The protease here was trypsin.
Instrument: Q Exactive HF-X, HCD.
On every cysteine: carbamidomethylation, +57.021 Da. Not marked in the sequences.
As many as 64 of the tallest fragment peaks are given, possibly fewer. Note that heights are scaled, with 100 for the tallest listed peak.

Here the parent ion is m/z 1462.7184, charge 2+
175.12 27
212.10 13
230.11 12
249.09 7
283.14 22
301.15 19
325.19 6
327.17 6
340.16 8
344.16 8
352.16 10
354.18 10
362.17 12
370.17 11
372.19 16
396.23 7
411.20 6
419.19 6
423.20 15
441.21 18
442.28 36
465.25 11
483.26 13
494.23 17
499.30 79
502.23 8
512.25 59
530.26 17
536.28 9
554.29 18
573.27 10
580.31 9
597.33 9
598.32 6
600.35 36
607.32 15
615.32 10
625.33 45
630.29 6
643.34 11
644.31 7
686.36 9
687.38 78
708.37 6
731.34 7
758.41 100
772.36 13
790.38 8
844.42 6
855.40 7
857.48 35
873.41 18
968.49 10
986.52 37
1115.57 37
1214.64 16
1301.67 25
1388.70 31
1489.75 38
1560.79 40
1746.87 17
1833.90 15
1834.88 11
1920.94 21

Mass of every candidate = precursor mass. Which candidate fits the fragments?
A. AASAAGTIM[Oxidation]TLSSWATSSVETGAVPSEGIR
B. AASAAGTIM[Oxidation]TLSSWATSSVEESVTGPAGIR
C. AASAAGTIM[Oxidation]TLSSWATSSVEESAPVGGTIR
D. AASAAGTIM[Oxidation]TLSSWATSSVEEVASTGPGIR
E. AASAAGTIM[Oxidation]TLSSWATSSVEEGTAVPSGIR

D fits best. The counts of b and y ions that match are 17 for A, 18 for B, 18 for C, 23 for D and 18 for E.

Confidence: 99%
Peak identities: {"y1": 175.12, "b3-18": 212.10, "b3": 230.11, "M[Oxidation]T internal": 249.09, "b4-18": 283.14, "b4": 301.15, "GPGI internal": 325.19, "b5-18": 354.18, "TIM[Oxidation] internal": 362.17, "b5": 372.19, "b6-18": 411.20, "GTIM[Oxidation] internal": 419.19, "y4": 442.28, "y5": 499.30, "b7-18": 512.25, "b7": 530.26, "y6": 600.35, "b8-18": 625.33, "b8": 643.34, "y7": 687.38, "y8": 758.41, "b9-18": 772.36, "b9": 790.38, "y9": 857.48, "b10-18": 873.41, "y10": 986.52, "y11": 1115.57, "y12": 1214.64, "y13": 1301.67, "y14": 1388.70, "y15": 1489.75, "y16": 1560.79, "y17": 1746.87, "y18": 1833.90, "y19": 1920.94}